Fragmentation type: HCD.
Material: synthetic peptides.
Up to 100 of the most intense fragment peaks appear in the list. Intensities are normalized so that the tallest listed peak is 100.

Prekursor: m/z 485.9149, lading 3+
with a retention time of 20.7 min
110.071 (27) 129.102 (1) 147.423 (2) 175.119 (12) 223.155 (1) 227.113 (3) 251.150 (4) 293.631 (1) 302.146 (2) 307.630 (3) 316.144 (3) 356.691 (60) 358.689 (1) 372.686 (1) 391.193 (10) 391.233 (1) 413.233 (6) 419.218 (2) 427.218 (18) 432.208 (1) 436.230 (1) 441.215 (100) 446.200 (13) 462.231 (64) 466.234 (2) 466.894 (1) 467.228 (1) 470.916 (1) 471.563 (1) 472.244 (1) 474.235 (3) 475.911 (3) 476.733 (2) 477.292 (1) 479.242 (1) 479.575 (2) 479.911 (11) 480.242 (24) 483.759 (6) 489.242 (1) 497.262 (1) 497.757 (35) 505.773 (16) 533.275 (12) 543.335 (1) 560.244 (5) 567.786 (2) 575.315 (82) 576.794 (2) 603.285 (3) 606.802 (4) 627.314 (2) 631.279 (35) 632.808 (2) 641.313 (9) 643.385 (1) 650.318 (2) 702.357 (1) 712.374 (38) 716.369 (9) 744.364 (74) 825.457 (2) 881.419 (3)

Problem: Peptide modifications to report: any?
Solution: Modifications to report: none.

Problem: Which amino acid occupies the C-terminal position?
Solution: That is arginine (R).

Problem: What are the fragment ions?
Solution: y1 = 175.119 | y3 = 391.193 | y4 = 462.231 | y5 = 575.315 | y6 = 712.374 | y6++ = 356.691 | y7 = 825.457 | y7++ = 413.233 | y9++ = 505.773 | y11++ = 606.802 | b4 = 446.200 | b5 = 560.244 | b6 = 631.279 | b6++ = 316.144 | b7 = 744.364 | b7++ = 372.686 | b8 = 881.419 | b8++ = 441.215 | b9++ = 497.757 | b10++ = 533.275 | b11++ = 576.794 | b12++ = 641.313 | y9-NH3++ = 497.262 | b2-NH3 = 227.113 | b6-NH3++ = 307.630 | b8-H2O++ = 432.208 | b9-NH3++ = 489.242 | b11-H2O++ = 567.786 | a6 = 603.285 | a7 = 716.369 | parent-H2O+++ = 479.911 | parent-NH3+++ = 480.242 | LH-CO internal = 223.155 | LH internal = 251.150 | NALH internal = 436.230 | imm H = 110.071

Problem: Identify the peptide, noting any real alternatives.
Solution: SRSDNALHLASER (confident, 99%)